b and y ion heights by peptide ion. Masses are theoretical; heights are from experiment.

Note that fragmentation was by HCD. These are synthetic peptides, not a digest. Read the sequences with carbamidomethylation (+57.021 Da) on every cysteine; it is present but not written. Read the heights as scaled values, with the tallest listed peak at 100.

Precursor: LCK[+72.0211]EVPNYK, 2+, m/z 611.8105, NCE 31
  MZ=147.113|INT=13.1 "y(1)"
  MZ=274.122|INT=0.1 "b(2)"
  MZ=310.176|INT=12.6 "y(2)"
  MZ=375.195|INT=0.1 "y(6)++"
  MZ=424.219|INT=4.9 "y(3)"
  MZ=475.253|INT=7.9 "y(7)++"
  MZ=521.272|INT=100.0 "y(4)"
  MZ=603.281|INT=5.1 "b(4)"
  MZ=620.340|INT=23.0 "y(5)"
  MZ=749.383|INT=34.1 "y(6)"
  MZ=949.499|INT=39.4 "y(7)"

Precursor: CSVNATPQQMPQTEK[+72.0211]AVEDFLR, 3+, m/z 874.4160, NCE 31
  MZ=175.119|INT=49.3 "y(1)"
  MZ=288.203|INT=5.8 "y(2)"
  MZ=435.271|INT=43.4 "y(3)"
  MZ=461.181|INT=1.3 "b(4)"
  MZ=525.285|INT=9.9 "y(8)++"
  MZ=550.298|INT=30.3 "y(4)"
  MZ=633.266|INT=3.9 "b(6)"
  MZ=679.341|INT=45.8 "y(5)"
  MZ=704.359|INT=2.2 "y(11)++"
  MZ=730.319|INT=2.9 "b(7)"
  MZ=752.886|INT=69.6 "y(12)++"
  MZ=778.409|INT=47.9 "y(6)"
  MZ=849.446|INT=59.6 "y(7)"
  MZ=882.435|INT=4.4 "y(14)++"
  MZ=946.465|INT=19.2 "y(15)++"
  MZ=994.991|INT=7.1 "y(16)++"
  MZ=1049.563|INT=39.5 "y(8)"
  MZ=1178.605|INT=17.4 "y(9)"
  MZ=1279.653|INT=50.6 "y(10)"
  MZ=1407.711|INT=5.9 "y(11)"
  MZ=1504.764|INT=100.0 "y(12)"
  MZ=1635.805|INT=2.0 "y(13)"
  MZ=1763.863|INT=8.5 "y(14)"

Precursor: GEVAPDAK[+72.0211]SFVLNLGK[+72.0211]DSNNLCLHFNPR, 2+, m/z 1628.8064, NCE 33
  MZ=175.119|INT=46.0 "y(1)"
  MZ=272.172|INT=53.2 "y(2)"
  MZ=286.140|INT=35.1 "b(3)"
  MZ=386.215|INT=40.5 "y(3)"
  MZ=533.283|INT=81.6 "y(4)"
  MZ=670.342|INT=100.0 "y(5)"
  MZ=783.426|INT=36.5 "y(6)"
  MZ=840.410|INT=34.3 "b(8)"

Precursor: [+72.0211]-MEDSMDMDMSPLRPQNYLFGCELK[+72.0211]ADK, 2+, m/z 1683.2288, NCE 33
  MZ=147.113|INT=22.9 "y(1)"
  MZ=262.140|INT=39.7 "y(2)"
  MZ=333.177|INT=70.5 "y(3)"
  MZ=533.293|INT=100.0 "y(4)"
  MZ=646.377|INT=41.2 "y(5)"
  MZ=775.420|INT=16.1 "y(6)"
  MZ=992.472|INT=12.3 "y(8)"

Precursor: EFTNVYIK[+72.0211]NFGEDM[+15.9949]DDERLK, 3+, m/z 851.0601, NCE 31
  MZ=147.113|INT=38.7 "y(1)"
  MZ=260.197|INT=10.8 "y(2)"
  MZ=273.174|INT=3.4 "y(4)++"
  MZ=277.118|INT=58.7 "b(2)"
  MZ=330.687|INT=6.1 "y(5)++"
  MZ=378.166|INT=30.7 "b(3)"
  MZ=416.298|INT=21.9 "y(3)"
  MZ=492.209|INT=21.4 "b(4)"
  MZ=534.274|INT=13.4 "b(8)++"
  MZ=545.341|INT=45.4 "y(4)"
  MZ=591.295|INT=48.2 "b(9)++"
  MZ=612.264|INT=5.4 "y(10)++"
  MZ=660.367|INT=17.9 "y(5)"
  MZ=685.798|INT=14.4 "y(11)++"
  MZ=742.820|INT=34.5 "y(12)++"
  MZ=754.341|INT=3.9 "b(6)"
  MZ=775.394|INT=18.6 "y(6)"
  MZ=815.375|INT=14.9 "b(13)++"
  MZ=842.878|INT=100.0 "y(13)++"
  MZ=867.425|INT=24.7 "b(7)"
  MZ=899.420|INT=47.9 "y(14)++"
  MZ=922.430|INT=18.8 "y(7)"
  MZ=980.951|INT=90.2 "y(15)++"
  MZ=1030.486|INT=39.1 "y(16)++"
  MZ=1037.457|INT=12.0 "y(8)"
  MZ=1067.541|INT=1.5 "b(8)"
  MZ=1087.507|INT=33.7 "y(17)++"
  MZ=1138.031|INT=11.3 "y(18)++"
  MZ=1166.499|INT=5.5 "y(9)"
  MZ=1223.521|INT=51.8 "y(10)"
  MZ=1370.589|INT=19.6 "y(11)"
  MZ=1484.632|INT=26.1 "y(12)"
  MZ=1684.748|INT=8.4 "y(13)"
  MZ=1797.832|INT=5.6 "y(14)"